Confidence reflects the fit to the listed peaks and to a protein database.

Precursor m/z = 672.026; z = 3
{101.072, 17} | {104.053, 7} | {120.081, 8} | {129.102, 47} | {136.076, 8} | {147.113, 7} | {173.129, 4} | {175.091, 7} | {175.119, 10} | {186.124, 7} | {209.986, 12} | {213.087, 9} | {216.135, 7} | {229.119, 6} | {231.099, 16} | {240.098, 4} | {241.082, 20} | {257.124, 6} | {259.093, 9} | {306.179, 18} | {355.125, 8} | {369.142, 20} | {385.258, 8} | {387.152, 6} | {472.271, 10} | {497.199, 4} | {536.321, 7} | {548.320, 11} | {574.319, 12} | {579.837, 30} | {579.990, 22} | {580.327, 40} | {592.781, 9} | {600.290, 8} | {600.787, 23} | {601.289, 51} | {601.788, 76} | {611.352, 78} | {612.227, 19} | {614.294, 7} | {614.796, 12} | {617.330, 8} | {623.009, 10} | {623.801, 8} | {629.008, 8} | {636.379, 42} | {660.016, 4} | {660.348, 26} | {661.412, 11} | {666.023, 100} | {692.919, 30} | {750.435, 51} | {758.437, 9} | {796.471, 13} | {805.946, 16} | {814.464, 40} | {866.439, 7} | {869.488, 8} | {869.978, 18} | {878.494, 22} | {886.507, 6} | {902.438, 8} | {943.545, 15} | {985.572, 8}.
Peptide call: EEQQDILSKFGKPELPR 0.99
Elemental formula: C89H144N24O29 | Monoisotopic mass: 2013.0531 Da | Matched intensity: 69% | Cleavages seen: 13 of 16 | Protein: Cyclin-G-associated kinase (GAK, O14976) | Order taken from the database: G11-K12, P13-E14, L15-P16
Assigned peaks:
m/z 175.119: y1
m/z 385.258: y3
m/z 611.352: y5
m/z 306.179: y5^2
m/z 796.471: y7
m/z 943.545: y8
m/z 472.271: y8^2
m/z 536.321: y9^2
m/z 579.837: y10^2
m/z 636.379: y11^2
m/z 692.919: y12^2
m/z 750.435: y13^2
m/z 814.464: y14^2
m/z 878.494: y15^2
m/z 629.008: y16^3
m/z 259.093: b2
m/z 387.152: b3
m/z 805.946: y14-NH3^2
m/z 869.488: y15-H2O^2
m/z 869.978: y15-NH3^2
m/z 241.082: b2-H2O
m/z 369.142: b3-H2O
m/z 497.199: b4-H2O
m/z 612.227: b5-H2O
m/z 601.289: b10-NH3^2
m/z 231.099: a2
m/z 666.023: prec-H2O^3
m/z 186.124: int(GK)
m/z 216.135: int(SK)
m/z 229.119: int(DI)
m/z 257.124: int(QQ)
m/z 101.072: imm(Q)
m/z 120.081: imm(F)
m/z 601.788: b10-NH3^2 iso1

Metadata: Source organism: Homo sapiens. Sample conditions: material: cultured breast cancer cells. Protein digestion was performed with trypsin. Fragmentation = HCD.